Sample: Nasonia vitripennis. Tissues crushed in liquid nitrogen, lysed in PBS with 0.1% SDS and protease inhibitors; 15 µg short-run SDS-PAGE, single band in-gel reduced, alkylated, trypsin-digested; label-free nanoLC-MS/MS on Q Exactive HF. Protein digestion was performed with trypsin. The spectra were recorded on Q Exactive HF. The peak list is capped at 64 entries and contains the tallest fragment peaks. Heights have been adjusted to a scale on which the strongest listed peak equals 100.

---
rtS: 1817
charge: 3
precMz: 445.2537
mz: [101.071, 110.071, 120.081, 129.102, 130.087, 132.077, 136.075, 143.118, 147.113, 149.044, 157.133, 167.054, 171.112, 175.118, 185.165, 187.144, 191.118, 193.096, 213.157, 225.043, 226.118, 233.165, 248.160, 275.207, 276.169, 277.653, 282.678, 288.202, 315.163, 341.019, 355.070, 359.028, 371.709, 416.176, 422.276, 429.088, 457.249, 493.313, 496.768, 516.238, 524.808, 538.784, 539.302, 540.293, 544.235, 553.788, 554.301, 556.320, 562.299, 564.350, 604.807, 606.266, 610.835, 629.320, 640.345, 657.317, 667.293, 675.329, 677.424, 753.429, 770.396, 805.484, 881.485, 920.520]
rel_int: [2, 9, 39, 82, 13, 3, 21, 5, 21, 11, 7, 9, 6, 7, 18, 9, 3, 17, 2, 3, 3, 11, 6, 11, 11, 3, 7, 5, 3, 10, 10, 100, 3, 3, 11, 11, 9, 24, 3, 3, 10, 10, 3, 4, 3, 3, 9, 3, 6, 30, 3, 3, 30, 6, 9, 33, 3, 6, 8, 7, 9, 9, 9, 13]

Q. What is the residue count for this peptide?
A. Residues: 13.

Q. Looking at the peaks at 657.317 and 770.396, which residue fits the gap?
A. The two peaks differ by 113.079; this matches leucine or isoleucine (L/I), residue mass 113.084.

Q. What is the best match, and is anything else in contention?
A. IGDKDGALAAFKK, very high

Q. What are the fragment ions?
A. [(147.113, "y1"), (275.207, "y2"), (422.276, "y3"), (493.313, "y4"), (564.350, "y5"), (282.678, "y5^2"), (805.484, "y8"), (920.520, "y9"), (524.808, "y10^2"), (610.835, "y12^2"), (171.112, "b2"), (657.317, "b7"), (770.396, "b8"), (129.102, "y1-18"), (130.087, "y1-17"), (143.118, "a2"), (629.320, "a7"), (416.176, "internal GDKD"), (120.081, "imm. F")]

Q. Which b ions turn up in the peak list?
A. b2, b7 and b8.

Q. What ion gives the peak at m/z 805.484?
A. At m/z 805.484: y8, corresponding to the last 8 residues (GALAAFKK), charge 1+.